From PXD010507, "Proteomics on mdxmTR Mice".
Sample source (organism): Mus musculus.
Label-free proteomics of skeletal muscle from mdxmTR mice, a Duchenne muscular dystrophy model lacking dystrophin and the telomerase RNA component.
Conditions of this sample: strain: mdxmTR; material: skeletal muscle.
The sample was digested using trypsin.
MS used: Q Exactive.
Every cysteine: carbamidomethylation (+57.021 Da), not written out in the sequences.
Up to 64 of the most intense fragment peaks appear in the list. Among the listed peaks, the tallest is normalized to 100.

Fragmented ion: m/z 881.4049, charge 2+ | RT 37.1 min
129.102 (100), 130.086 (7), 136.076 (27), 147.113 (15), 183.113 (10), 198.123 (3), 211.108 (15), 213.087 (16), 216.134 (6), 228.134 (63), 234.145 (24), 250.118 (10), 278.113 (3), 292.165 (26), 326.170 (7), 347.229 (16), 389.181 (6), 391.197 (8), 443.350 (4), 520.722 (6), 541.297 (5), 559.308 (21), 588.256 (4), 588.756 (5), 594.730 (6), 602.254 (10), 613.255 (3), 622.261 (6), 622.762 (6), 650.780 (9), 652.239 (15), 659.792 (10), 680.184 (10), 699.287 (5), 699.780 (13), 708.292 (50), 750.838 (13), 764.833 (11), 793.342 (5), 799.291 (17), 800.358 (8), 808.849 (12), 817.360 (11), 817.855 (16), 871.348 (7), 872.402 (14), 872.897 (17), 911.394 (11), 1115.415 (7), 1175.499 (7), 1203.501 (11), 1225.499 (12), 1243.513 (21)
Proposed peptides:
  LNYKPQEEYPDLSK + a calcium ion in place of two protons (+37.947 Da) (site open), probability 0.90
Protein: Creatine kinase M-type (Ckm, P07310) | Residues: 12-25 | Species: Mus musculus | Precursor neutral mass: 1760.795 Da
Fragment annotation: 129.102 = y1-H2O, 130.086 = y1-NH3, 136.076 = imm. Y, 147.113 = y1, 211.108 = b2-NH3, 213.087 = int. PD, 216.134 = y2-H2O, 228.134 = b2, 234.145 = y2, 250.118 = int. NY-CO, 278.113 = int. NY, 292.165 = int. YK, 326.170 = int. PDL, 347.229 = y3, 391.197 = b3, 520.722 = b8^2, 541.297 = y5-H2O, 559.308 = y5, 602.254 = b9^2, 613.255 = y10-H2O^2, 622.261 = y10^2, 622.762 = y10^2 13C, 650.780 = b10^2, 699.287 = b11-H2O^2, 699.780 = b11-NH3^2, 708.292 = b11^2, 764.833 = b12^2, 872.402 = prec-H2O^2, 872.897 = prec-NH3^2, 911.394 = b7, 1175.499 = a9, 1203.501 = b9, 1225.499 = y10-H2O, 1243.513 = y10